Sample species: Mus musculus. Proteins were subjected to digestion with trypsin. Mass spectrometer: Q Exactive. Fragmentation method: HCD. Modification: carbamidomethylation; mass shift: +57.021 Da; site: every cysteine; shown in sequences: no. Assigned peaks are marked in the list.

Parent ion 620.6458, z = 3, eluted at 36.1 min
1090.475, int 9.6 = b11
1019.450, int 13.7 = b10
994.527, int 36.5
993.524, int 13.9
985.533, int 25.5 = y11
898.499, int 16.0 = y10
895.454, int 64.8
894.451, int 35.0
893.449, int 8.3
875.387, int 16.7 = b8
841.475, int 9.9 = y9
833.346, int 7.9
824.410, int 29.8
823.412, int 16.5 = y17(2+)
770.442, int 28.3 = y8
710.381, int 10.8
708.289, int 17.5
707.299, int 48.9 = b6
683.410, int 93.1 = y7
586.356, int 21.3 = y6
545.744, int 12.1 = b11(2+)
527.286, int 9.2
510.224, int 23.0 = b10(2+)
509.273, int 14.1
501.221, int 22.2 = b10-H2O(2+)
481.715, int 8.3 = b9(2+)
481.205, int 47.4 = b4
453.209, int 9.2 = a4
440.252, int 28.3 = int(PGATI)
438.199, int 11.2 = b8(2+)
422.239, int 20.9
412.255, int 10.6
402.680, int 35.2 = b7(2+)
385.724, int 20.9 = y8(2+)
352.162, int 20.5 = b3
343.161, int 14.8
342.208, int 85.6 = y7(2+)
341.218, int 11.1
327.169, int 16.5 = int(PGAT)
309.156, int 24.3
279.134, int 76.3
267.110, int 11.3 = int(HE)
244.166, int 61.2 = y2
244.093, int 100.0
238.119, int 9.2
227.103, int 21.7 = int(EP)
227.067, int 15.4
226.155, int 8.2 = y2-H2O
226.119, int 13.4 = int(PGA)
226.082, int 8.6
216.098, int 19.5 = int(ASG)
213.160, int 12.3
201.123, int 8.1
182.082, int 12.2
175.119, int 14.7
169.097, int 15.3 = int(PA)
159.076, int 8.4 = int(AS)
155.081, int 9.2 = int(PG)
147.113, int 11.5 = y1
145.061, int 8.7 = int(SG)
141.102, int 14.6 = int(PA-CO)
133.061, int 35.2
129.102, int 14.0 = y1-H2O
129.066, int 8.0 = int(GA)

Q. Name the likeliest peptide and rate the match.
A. VN(deam)HEPEPASGASPGATIPK
Assignment confidence: highly likely, 95%

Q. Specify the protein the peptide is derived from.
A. Myc box-dependent-interacting protein 1 (Bin1, O08539), residues 313 to 331.